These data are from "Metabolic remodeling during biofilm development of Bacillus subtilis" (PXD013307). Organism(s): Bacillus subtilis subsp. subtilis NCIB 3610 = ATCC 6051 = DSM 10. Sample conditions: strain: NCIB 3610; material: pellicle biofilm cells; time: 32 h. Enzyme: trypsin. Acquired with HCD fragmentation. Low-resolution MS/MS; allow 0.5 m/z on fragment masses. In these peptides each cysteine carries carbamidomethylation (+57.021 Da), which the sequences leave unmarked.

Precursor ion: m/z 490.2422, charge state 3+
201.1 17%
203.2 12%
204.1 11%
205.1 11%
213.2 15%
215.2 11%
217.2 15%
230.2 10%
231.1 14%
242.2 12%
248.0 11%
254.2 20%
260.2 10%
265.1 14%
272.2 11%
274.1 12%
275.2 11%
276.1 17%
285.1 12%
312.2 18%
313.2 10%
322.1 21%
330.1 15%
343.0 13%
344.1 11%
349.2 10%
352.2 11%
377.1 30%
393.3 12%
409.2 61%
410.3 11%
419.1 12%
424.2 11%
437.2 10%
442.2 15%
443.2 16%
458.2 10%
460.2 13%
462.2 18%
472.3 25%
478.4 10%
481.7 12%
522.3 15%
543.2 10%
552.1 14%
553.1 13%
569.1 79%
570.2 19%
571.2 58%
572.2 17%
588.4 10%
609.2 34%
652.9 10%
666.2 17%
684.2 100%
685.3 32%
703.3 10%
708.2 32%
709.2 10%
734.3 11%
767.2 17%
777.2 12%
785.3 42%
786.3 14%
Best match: KLAEELTDCSFR
Probability: 99%
Other contenders: n/a
PTMs: only the fixed ones
Elemental formula: C62H101N17O22S
Theoretical neutral mass: 1467.7028 Da
Precursor mass error: +1.4 ppm
Intensity explained: 44%
Cleavages seen: 8 of 11
Organism: Bacillus subtilis
Neutral mass: 1467.705 Da
Explained peaks: y2 at 322.1; y3 at 409.2; y4 at 569.1; y5 at 684.2; y6 at 785.3; b2 at 242.2; b4 at 442.2; b5 at 571.2; y5-H2O at 666.2; y4++ or a3 at 285.1; y6++ or b7++ at 393.3; y3 13C at 410.3; y4 13C at 570.2; b5 13C at 572.2; y5 13C at 685.3; y6 13C at 786.3